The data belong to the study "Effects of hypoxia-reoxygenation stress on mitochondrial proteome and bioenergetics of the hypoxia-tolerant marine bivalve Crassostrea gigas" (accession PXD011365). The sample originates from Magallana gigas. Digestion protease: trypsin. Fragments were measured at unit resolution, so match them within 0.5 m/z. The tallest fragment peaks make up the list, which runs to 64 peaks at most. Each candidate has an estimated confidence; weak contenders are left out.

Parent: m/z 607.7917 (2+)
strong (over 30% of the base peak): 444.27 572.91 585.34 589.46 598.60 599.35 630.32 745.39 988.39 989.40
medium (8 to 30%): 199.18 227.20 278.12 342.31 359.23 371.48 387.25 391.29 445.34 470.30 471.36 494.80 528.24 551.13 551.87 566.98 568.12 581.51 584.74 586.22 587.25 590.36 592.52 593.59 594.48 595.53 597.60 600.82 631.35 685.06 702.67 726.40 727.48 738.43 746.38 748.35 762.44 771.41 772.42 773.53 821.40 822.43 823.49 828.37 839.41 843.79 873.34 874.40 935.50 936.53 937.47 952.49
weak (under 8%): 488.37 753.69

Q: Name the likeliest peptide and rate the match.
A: LLDQDWGPDR (99%)

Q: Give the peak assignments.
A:
ion	m/z
a_2	199.18
b_2	227.20
b_3	342.31
y_3	387.25
y_4	444.27
y_4 iso1	445.34
b_4	470.30
y_8^2	494.80
b_5	585.34
b_5 iso1	586.22
parent-H2O^2	598.60
y_5	630.32
y_5 iso1	631.35
y_6	745.39
y_6 iso1	746.38
b_6	771.41
b_6 iso1	772.42
b_7	828.37
y_7	873.34
y_7 iso1	874.40
y_8	988.39
y_8 iso1	989.40

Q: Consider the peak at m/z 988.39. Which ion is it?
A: The signal at m/z 988.39 is annotated y_8: the last 8 residues (DQDWGPDR), charge 1+.

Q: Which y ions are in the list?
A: y3, y4, y5, y6, y7 and y8.

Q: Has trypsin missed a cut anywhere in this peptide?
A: Zero.

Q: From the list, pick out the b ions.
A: b2, b3, b4, b5, b6 and b7.